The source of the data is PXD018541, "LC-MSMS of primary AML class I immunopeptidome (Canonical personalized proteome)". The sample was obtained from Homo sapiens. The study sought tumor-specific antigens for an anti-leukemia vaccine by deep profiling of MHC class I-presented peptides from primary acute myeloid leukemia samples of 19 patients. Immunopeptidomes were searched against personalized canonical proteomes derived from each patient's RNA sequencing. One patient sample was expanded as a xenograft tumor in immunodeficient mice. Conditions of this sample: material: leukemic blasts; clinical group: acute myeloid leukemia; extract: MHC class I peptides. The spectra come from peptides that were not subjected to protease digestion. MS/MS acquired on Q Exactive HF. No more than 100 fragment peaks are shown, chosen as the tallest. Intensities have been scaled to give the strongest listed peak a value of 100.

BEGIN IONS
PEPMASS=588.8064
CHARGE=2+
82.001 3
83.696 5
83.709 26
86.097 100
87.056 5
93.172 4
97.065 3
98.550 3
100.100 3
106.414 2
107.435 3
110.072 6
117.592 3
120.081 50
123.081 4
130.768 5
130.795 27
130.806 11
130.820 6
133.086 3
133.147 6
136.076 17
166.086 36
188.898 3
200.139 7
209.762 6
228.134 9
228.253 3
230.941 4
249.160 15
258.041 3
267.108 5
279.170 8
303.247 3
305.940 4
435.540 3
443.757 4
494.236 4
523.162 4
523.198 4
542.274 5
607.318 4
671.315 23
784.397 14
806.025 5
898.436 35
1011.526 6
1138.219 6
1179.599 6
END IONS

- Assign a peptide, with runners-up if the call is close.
  1) LYQHEINLF (prob. 0.99)

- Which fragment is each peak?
  86.097 [imm L/I] | 87.056 [imm N] | 110.072 [imm H] | 120.081 [imm F] | 136.076 [imm Y] | 166.086 [y1] | 200.139 [internal-IN-CO] | 228.134 [internal-IN] | 249.160 [a2] | 267.108 [internal-HE] | 279.170 [y2] | 494.236 [internal-HEIN] | 542.274 [b4] | 671.315 [b5] | 784.397 [b6] | 898.436 [b7] | 1011.526 [b8]

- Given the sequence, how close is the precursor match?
  Referenced to the computed m/z of 588.8060, the error is +0.6 ppm.

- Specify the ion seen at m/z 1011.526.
  m/z 1011.526, ion b8, the first 8 residues (LYQHEINL), charge 1+.

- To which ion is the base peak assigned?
  The identity of the m/z 86.097 peak is imm L/I: the immonium ion of leucine or isoleucine.